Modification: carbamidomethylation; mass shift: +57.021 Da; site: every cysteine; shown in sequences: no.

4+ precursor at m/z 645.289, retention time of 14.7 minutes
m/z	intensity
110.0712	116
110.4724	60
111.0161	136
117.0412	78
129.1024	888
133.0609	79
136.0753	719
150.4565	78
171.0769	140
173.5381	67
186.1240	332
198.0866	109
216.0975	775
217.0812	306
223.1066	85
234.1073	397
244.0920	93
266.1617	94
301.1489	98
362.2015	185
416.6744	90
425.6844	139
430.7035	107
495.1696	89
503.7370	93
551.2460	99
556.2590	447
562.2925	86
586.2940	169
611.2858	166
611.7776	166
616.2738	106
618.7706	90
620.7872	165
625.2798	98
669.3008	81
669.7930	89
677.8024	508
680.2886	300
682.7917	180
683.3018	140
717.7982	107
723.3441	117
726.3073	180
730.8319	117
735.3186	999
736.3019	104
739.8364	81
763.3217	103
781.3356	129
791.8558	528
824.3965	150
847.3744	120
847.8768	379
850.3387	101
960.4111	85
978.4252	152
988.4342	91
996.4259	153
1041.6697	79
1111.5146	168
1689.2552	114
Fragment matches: 735.3186 y_13 2+ | 216.0975 y_2-H2O | 136.0753 imm. Y | 791.8558 y_14 2+ | 677.8024 y_12 2+ | 556.2590 y_10 2+ | 234.1073 y_2 | 186.1240 b_2 | 217.0812 y_2-NH3 | 680.2886 b_6 | 362.2015 y_3 | 726.3073 y_13-H2O 2+ | 586.2940 y_5 | 1111.5146 y_10 | 611.2858 y_11-H2O 2+ | 611.7776 y_11-NH3 2+ | 996.4259 b_9 | 978.4252 b_9-H2O | 824.3965 y_7 | 425.6844 b_8-H2O 2+ | 781.3356 b_7 | 847.3744 y_15-NH3 2+ | 723.3441 y_6 | 110.0712 imm. H | 763.3217 b_7-H2O | 551.2460 b_5 | 301.1489 b_3 | 266.1617 internal-HK | 244.0920 internal-DQ | 503.7370 y_9-H2O 2+ | 495.1696 internal-DSYE
Proposed peptide: GKDSYETSQLDDQSAETHSHKQS, confident, 99%
Mods: none
Calculated mass: 2577.1215 Da
Matched intensity: 66%
Bond coverage: 14 of 22
Taxon: Homo sapiens
Residues the ladder does not order: G1-K2, S4-Y5, S8-Q9, D12-Q13, S14-E16, S19-H20, Q22-S23

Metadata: The sample is from Homo sapiens. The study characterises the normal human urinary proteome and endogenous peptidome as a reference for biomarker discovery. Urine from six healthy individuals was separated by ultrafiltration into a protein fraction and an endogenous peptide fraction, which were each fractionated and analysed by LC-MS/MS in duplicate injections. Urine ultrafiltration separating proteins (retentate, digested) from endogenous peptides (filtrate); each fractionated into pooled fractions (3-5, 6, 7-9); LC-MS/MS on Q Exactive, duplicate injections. Acquired with HCD fragmentation.